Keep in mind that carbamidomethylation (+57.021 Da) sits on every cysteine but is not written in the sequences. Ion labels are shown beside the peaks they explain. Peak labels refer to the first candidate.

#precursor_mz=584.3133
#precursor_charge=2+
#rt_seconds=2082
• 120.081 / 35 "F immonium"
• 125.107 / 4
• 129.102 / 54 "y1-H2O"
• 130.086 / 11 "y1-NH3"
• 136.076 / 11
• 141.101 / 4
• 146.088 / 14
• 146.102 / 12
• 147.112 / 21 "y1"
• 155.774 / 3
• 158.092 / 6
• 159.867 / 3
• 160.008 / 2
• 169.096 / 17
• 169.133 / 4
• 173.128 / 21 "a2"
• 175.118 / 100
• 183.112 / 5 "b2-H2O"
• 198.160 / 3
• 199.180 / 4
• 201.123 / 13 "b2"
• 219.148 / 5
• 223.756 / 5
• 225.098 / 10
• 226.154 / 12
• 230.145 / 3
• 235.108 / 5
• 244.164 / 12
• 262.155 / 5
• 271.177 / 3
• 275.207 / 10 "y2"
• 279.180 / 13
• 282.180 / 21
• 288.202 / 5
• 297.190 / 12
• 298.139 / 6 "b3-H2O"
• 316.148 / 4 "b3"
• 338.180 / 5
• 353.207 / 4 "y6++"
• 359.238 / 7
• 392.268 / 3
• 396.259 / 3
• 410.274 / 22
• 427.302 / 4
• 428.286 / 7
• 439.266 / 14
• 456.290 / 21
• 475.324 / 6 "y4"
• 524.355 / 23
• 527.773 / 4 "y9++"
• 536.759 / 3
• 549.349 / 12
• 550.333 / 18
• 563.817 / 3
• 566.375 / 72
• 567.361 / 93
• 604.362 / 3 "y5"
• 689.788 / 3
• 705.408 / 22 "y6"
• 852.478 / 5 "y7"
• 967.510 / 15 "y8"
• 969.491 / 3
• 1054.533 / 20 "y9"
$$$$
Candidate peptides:
  LSDFTESLKK [confident]
Chemical formula: C52H86N12O18
Calculated monoisotopic mass: 1166.6183 Da
Share of listed intensity explained: 30%
Bond coverage: 8 of 9
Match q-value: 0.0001
Protein match: Spastin (Spast, Q9QYY8)
Residues: 580-589
Order taken from the database: S7-L8

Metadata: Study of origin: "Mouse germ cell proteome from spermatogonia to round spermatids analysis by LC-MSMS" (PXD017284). The biological source of the sample is Mus musculus. Sample conditions: material: male germ cells; fraction: fraction 3. Proteolysis: trypsin. The fragmentation method was HCD, and the measurements were made on Q Exactive HF.